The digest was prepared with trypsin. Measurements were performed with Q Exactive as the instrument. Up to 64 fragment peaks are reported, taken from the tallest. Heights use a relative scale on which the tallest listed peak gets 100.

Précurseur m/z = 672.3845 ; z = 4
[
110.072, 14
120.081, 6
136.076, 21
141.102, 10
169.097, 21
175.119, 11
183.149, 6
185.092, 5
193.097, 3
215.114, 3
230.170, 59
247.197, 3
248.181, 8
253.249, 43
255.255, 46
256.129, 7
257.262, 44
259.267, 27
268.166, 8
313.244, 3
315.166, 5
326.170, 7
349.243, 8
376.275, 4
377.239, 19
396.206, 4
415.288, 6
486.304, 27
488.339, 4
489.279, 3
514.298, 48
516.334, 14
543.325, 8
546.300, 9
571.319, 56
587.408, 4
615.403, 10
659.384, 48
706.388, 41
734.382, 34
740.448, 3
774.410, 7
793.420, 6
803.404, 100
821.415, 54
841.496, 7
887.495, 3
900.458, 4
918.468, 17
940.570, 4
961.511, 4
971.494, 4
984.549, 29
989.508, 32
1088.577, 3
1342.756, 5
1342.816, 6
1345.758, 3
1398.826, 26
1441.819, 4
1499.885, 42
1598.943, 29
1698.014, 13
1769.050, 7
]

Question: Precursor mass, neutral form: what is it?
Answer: 2685.509 Da [(m/z − 1.00728) × 4].

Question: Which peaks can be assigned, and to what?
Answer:
- 175.12: y1 +R
- 489.28: y5
- 546.30: y6 +G
- 659.38: y7 +L
- 774.41: y8 +D
- 887.50: y9 +I
- 984.55: y10 +P
- 1398.83: y12 +GK[TMT6plex]
- 1499.89: y13 +T
- 1598.94: y14 +V
- 1698.01: y15 +V
- 1769.05: y16 +A
- 377.24: b1 +[TMT6plex]-F
- 514.30: b2 +H
- 571.32: b3 +G
- 734.38: b4 +Y
- 821.42: b5 +S
- 918.47: b6 +P
- 989.51: b7 +A
- 1088.58: b8 +V
- 215.11: y2-17
- 803.40: b5-18
- 900.46: b6-18
- 971.49: b7-18
- 349.24: a1
- 486.30: a2
- 543.33: a3
- 706.39: a4
- 793.42: a5
- 961.51: a7
- 141.10: int PA-28
- 169.10: int PA
- 185.09: int SP
- 256.13: int SPA
- 268.17: int PAV
- 315.17: int LGGS
- 326.17: int PID
- 415.29: int GK[TMT6plex]
- 516.33: int TGK[TMT6plex]
- 615.40: int VTGK[TMT6plex]
- 110.07: Imm-H
- 120.08: Imm-F
- 136.08: Imm-Y
- 230.17: whole tag

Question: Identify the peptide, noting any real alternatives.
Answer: [TMT6plex]-FHGYSPAVVTGK[TMT6plex]PIDLGGSLGR, very high

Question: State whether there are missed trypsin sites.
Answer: No.

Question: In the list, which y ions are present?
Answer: y1, y5, y6, y7, y8, y9, y10, y12, y13, y14, y15 and y16.